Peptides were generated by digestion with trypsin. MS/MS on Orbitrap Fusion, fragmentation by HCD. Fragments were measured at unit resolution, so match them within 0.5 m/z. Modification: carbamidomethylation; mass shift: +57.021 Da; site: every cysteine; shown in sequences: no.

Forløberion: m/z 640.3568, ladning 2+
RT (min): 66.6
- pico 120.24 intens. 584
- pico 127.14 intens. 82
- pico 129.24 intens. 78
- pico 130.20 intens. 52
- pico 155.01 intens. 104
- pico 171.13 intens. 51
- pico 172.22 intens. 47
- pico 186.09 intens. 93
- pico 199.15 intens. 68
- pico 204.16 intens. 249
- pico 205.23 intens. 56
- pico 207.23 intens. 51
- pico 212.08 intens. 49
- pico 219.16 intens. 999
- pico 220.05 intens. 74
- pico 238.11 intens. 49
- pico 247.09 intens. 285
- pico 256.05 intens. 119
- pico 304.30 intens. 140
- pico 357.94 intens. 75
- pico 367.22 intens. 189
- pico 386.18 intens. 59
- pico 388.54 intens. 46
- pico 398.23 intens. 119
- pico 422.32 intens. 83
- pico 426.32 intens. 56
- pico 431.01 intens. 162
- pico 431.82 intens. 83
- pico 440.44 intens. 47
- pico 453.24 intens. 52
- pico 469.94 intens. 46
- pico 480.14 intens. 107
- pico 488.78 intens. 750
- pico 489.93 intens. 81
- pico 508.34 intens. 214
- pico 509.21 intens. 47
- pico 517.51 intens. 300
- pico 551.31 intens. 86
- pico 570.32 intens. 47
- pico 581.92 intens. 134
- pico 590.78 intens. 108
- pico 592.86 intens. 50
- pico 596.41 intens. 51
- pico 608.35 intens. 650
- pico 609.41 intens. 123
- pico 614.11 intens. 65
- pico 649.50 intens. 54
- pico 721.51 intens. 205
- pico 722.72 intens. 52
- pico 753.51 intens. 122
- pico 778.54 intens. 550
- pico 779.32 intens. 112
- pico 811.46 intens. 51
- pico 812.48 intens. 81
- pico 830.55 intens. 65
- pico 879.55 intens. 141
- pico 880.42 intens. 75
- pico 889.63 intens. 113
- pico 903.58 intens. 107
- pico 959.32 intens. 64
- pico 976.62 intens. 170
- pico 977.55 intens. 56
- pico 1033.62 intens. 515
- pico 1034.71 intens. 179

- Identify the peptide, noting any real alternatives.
  VFGPTGIGALYGK (0.99)

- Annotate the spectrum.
  219.16 [a2], 488.78 [y10^2], 608.35 [y6], 120.24 [immonium F], 778.54 [y8], 1033.62 [y11], 517.51 [y11^2], 247.09 [b2], 204.16 [y2], 508.34 [y11-18^2], 721.51 [y7], 367.22 [y3], 1034.71 [y11+i], 976.62 [y10], 879.55 [y9], 304.30 [b3], 581.92 [y12-18^2], 609.41 [y6+i], 590.78 [y12^2], 186.09 [y2-18], 551.31 [y5], 129.24 [y1-18], 880.42 [y9+i], 977.55 [y10+i], 440.44 [y9^2]

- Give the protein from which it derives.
  cysteine desulfurase (KEC54_06695, A0AAX3WM19), residues 497 to 509; number of other genes with the same peptide: 1.